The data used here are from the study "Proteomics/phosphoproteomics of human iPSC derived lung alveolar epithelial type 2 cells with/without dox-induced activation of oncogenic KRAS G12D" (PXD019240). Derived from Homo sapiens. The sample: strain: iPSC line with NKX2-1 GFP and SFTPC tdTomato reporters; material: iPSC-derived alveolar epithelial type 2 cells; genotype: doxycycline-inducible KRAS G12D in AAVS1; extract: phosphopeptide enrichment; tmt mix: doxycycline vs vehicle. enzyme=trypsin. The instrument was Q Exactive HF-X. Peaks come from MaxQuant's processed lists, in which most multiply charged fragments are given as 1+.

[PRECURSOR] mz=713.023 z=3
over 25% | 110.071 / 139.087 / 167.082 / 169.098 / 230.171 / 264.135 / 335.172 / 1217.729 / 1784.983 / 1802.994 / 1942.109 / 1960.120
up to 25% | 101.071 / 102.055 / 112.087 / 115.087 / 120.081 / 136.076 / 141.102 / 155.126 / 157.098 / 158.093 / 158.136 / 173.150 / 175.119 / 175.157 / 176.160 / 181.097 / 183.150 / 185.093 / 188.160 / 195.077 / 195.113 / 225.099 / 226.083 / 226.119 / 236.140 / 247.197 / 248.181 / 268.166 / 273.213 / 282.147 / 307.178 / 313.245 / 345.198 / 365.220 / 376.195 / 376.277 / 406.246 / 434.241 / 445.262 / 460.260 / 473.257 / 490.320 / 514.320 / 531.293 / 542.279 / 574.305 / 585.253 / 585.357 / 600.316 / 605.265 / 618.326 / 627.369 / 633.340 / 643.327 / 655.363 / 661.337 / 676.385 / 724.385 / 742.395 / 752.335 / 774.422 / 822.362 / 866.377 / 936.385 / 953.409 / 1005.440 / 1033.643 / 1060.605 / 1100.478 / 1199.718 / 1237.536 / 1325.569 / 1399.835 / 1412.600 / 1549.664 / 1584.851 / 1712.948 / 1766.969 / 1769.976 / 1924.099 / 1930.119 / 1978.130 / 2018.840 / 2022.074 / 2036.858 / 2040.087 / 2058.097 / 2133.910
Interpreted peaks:
m/z 376.277: y1 +K(tmt)
m/z 490.320: y2 +N
m/z 676.385: y4 +GE
m/z 1033.643: y5 +K(tmt)
m/z 1217.729: y7 +PS
m/z 345.198: b1 +(tmt)-D
m/z 473.257: b2 +Q
m/z 1199.718: y7-H2O
m/z 1399.835: y9-H3PO4
m/z 542.279: b3-H3PO4
m/z 655.363: b4-H3PO4
m/z 822.362: b5-H3PO4
m/z 445.262: a2
m/z 101.071: imm. Q
m/z 102.055: imm. E
m/z 230.171: whole tag
Putative peptide: (tmt)-DQS(ph)LS(ph)PSK(tmt)GENK(tmt)
Match probability: 0.85
Next best: n/a
PTMs: a TMT 6/10/11-plex tag on the N-terminus, phosphorylation on S3, phosphorylation on S5, a TMT 6/10/11-plex tag on K8 and a TMT 6/10/11-plex tag on K12; Formula: C76[13C]12H150N19[15N]3O34P2; Calculated monoisotopic mass: 2136.0474 Da; Intensity explained: 19%; From protein: Membrane-associated guanylate kinase, WW and PDZ domain-containing protein 3 (MAGI3, Q5TCQ9); Protein's organism: Homo sapiens; Observed mass: 2136.047 Da